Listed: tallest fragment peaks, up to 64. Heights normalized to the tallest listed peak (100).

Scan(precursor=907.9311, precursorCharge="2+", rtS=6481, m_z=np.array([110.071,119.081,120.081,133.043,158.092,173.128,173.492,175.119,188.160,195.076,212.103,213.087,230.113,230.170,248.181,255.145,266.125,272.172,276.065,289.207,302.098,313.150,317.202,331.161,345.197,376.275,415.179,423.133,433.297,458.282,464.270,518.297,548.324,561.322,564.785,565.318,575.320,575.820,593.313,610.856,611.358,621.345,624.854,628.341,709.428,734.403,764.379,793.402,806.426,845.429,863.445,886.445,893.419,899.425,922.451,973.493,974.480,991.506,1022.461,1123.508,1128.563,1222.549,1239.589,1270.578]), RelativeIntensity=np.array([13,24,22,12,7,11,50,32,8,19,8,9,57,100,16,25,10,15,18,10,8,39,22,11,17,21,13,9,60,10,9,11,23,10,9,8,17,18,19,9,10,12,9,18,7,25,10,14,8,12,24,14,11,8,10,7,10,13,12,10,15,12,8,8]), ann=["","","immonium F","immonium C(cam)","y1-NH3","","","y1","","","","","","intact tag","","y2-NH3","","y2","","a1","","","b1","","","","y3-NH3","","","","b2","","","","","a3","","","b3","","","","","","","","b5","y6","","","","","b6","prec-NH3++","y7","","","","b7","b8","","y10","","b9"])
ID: (tmt)-SFEGNEETFLC(cam)PR [almost certain]
Calculated monoisotopic mass: 1813.8508 Da
Precursor error: -1.7 ppm
Matched intensity: 36%
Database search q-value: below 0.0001
Order not fixed by the main ion series: G4-N5, L10-C11

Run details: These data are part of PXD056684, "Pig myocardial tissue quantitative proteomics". The specimen is from Sus scrofa domesticus. Sample conditions: strain: Large White; material: myocardial tissue. Protease for the digest: trypsin. MS instrument: Orbitrap Fusion | fragmentation: HCD.